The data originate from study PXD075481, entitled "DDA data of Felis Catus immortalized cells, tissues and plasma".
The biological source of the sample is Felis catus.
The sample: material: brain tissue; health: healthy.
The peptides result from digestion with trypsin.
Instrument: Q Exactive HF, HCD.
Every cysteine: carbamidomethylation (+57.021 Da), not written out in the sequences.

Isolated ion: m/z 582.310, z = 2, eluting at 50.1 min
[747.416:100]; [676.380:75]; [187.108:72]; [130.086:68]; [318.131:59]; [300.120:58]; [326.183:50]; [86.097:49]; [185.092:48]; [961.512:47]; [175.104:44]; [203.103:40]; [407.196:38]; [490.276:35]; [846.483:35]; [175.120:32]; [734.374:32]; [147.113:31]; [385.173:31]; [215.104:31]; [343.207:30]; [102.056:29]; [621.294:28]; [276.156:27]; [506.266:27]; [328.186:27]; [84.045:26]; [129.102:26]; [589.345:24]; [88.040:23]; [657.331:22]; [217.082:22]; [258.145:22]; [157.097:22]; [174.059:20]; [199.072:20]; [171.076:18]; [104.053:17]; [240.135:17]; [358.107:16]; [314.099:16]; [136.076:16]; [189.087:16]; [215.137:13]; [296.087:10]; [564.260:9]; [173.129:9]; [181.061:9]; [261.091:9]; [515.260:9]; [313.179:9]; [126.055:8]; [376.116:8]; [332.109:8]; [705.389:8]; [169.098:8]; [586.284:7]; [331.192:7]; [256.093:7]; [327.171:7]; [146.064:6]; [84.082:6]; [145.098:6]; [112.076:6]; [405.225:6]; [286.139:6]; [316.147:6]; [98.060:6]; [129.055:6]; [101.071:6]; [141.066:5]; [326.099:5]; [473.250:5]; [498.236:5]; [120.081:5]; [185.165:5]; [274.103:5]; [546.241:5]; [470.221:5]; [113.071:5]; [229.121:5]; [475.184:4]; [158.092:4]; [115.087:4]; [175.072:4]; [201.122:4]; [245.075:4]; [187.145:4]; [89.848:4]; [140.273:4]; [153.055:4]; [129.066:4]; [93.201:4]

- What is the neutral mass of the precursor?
  That works out to 1162.605 Da: (m/z − 1.00728) × 2.

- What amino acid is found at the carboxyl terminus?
  Arginine (R)

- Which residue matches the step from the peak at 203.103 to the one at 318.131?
  That is a gap of 115.028, so it matches aspartate (D) (residue mass 115.027).

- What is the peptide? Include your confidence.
  - TTDVASVFPAR (99%)

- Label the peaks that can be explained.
  88.04 is Imm-D, 120.08 is Imm-F, 158.09 is y1-NH3+, 175.10 is a2+, 175.12 is y1+, 185.09 is b2-H2O+, 203.10 is b2+, 240.14 is internal VAS-H2O, 258.15 is internal VAS, 286.14 is internal DVA, 300.12 is b3-H2O+, 318.13 is b3+, 326.18 is y3-NH3+, 343.21 is y3+, 470.22 is b5-H2O+, 473.25 is y4-NH3+, 490.28 is y4+, 589.35 is y5+, 676.38 is y6+, 747.42 is y7+, 846.48 is y8+, 961.51 is y9+
Another precursor seems to contribute: ESDVIDVMEK (2+, m/z 582.78): 147.11 is y1+, 217.08 is b2+, 276.16 is y2+, 332.11 is b3+, 407.20 is y3+, 506.27 is y4+, 621.29 is y5+, 734.37 is y6+